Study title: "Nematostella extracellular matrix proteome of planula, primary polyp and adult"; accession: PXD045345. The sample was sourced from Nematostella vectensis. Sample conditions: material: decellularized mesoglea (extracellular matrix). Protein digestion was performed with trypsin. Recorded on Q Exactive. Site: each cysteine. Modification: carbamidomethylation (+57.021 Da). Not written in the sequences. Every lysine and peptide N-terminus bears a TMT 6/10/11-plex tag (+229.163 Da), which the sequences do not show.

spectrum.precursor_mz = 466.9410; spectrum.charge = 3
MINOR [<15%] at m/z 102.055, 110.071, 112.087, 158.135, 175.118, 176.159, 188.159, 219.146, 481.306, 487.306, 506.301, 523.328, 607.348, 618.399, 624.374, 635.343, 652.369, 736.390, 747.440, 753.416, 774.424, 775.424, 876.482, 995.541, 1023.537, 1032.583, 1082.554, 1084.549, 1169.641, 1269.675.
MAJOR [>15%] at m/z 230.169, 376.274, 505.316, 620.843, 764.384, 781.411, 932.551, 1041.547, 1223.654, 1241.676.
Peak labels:
y(1) +K 376.274
y(2) +E 505.316
y(3) +L 618.399
y(4) +E 747.440
y(5) +E 876.482
y(6) +R 1032.583
b(2) +HR 523.328
b(3) +E 652.369
b(4) +E 781.411
b(6) +LE 1023.537
y(2)-H2O 487.306
b(2)-NH3 506.301
b(3)-NH3 635.343
b(4)-NH3 764.384
a(3) 624.374
a(4) 753.416
a(6) 995.541
imm E 102.055
imm H 110.071
imm R-NH3 112.087
intact tag 230.169
Candidate peptides:
1. HREELEK, probability 0.99
Formula: C55[13C]8H105N15[15N]2O18 | Calculated monoisotopic mass: 1397.8033 Da | Precursor neutral mass: 1397.801 Da | Stretches of unproven order: none